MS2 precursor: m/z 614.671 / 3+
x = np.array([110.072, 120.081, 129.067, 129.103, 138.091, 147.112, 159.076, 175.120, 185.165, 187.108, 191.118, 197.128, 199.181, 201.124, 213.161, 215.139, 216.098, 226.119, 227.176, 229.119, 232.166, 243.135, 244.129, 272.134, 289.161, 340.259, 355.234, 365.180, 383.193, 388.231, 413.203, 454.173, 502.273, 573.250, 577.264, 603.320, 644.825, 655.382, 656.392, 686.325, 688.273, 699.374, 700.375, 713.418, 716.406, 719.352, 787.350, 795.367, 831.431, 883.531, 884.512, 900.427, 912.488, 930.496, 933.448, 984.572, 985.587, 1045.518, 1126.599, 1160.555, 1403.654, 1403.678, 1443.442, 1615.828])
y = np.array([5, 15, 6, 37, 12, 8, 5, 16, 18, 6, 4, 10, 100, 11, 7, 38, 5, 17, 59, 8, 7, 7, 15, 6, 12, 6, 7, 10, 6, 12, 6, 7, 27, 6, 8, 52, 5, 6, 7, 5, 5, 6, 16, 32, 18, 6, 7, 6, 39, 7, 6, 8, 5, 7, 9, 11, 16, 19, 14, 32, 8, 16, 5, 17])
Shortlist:
- ILLVDKDDVDITNVNR	99%
Theoretical neutral mass: 1840.9894 Da | Cleavages seen: 14 of 15 | Residues the ladder does not order: none
Assigned peaks: 199.181: a(2)+, 227.176: b(2)+, 603.320: y(5)+, 831.431: y(7)+, 215.139: internal IT, 1160.555: y(10)+, 502.273: y(4)+, 1045.518: y(9)+, 716.406: y(6)+, 185.165: internal LV-CO, 1615.828: y(14)+, 175.120: y(1)+, 1403.678: y(12)+, 244.129: internal DK, 1126.599: b(10)+, 289.161: y(2)+, 388.231: y(3)+, 201.124: internal DI-CO, 197.128: internal IT-H2O, 229.119: internal DI, 930.496: y(8)+, 213.161: internal LV, 340.259: b(3)+, 272.134: y(2)-NH3+, 699.374: y(6)-NH3+, 644.825: y(11)++, 216.098: internal TN

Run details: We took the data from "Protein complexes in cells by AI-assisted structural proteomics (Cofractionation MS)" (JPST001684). The sample originates from Bacillus subtilis subsp. subtilis str. 168. Sample details: strain: 168. The digestion used trypsin. The mass spectrometer was Q Exactive.